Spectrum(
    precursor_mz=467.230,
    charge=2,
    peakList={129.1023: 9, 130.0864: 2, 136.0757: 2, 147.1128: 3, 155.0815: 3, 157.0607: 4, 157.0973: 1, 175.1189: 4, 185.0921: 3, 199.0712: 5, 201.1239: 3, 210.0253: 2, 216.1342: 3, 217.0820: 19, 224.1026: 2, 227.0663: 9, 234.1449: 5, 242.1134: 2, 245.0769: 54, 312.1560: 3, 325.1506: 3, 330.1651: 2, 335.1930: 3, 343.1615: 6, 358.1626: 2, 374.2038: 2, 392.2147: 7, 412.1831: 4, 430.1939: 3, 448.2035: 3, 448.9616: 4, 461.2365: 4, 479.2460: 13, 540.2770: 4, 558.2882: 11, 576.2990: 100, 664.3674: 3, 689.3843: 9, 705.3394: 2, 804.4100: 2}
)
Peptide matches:
- (ac)-SDIPSGTSK	90%
Calculated mass: 932.4451 Da | Intensity explained: 85% | Bonds covered: 8 of 8 | Protein match: Ubiquitin carboxyl-terminal hydrolase 16 (USP16, Q9Y5T5) | Residues: 429-437 | Organism: Homo sapiens | Order not shown by the fragments: none
Annotated peaks: 129.1023 is y1-H2O; 130.0864 is y1-NH3; 147.1128 is y1; 157.0973 is int. PS-CO; 185.0921 is int. PS; 216.1342 is y2-H2O; 217.0820 is a2; 224.1026 is int. PSG-H2O; 227.0663 is b2-H2O; 234.1449 is y2; 242.1134 is int. PSG; 245.0769 is b2; 330.1651 is a3; 335.1930 is y3; 343.1615 is int. PSGT; 358.1626 is b3; 374.2038 is y4-H2O; 392.2147 is y4; 430.1939 is int. PSGTS; 461.2365 is y5-H2O; 479.2460 is y5; 558.2882 is y6-H2O; 576.2990 is y6; 689.3843 is y7; 804.4100 is y8

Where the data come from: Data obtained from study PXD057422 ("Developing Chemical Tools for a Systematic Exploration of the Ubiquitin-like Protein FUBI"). Sample from Homo sapiens. Sample details: strain: HEK293T; material: cell lysate pulldown; extract: neutravidin affinity pulldown. Proteolytic enzyme: trypsin. Spectra from Orbitrap Exploris 480. Fragment m/z values are singly charged equivalents where a charge could be assigned, and as recorded otherwise.